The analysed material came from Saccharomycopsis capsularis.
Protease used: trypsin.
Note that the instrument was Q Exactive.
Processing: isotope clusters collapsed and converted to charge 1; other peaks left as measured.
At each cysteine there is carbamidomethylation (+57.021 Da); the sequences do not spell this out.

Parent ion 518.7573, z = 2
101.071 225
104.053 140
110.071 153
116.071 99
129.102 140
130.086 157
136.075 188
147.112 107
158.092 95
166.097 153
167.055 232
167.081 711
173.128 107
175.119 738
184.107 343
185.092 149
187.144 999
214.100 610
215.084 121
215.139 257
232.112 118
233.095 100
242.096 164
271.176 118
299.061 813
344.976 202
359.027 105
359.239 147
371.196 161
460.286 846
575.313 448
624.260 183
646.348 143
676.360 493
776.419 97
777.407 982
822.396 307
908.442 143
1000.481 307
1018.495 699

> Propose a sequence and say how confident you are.
QMTTDTAIR
How sure: 99%
Close rivals: none

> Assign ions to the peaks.
a1	101.071
Imm-M	104.053
y1-NH3	158.092
y1	175.119
a2	232.112
b2-H2O	242.096
y2-NH3	271.176
y3	359.239
y4	460.286
y5	575.313
y6	676.360
y7	777.407
y8	908.442